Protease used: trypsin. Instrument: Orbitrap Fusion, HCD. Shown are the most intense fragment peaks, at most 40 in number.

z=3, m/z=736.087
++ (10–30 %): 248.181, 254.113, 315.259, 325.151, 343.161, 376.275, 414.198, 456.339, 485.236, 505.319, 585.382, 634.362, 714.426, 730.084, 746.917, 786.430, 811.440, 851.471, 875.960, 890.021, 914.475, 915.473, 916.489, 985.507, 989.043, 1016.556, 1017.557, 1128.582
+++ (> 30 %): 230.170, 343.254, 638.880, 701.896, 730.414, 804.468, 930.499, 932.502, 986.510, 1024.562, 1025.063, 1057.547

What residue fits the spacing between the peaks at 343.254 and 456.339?
Gap: 113.085 | Match: leucine or isoleucine (L/I) | Residue mass: 113.084

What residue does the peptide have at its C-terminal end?
K = lysine.

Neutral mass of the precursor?
Applying (m/z − 1.00728) × 3 yields 2205.239 Da.

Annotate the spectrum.
ion	m/z
y1 +K[+229.1629]	376.275
y2 +E	505.319
y3 +E	634.362
y5 +GL	804.468
y7^2 +K[+229.1629]D	638.880
y9^2 +TD	746.917
y10^2 +E	811.440
y11^2 +E	875.960
y12^2 +L	932.502
b1 +[+229.1629]-L	343.254
b2 +L	456.339
b3 +E	585.382
b4 +E	714.426
b6 +TD	930.499
b8^2 +K[+229.1629]D	701.896
b9^2 +G	730.414
b11^2 +LE	851.471
a1	315.259
precursor-18^3	730.084
tag ion	230.170

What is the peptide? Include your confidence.
[+229.1629]-LLEETDK[+229.1629]DGLEEK[+229.1629]
Assignment confidence: confident

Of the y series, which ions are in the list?
y1, y2, y3, y5, y7, y9, y10, y11 and y12.

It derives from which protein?
Cilia- and flagella-associated protein 69 (CFAP69, A5D8W1), residues 54 to 66.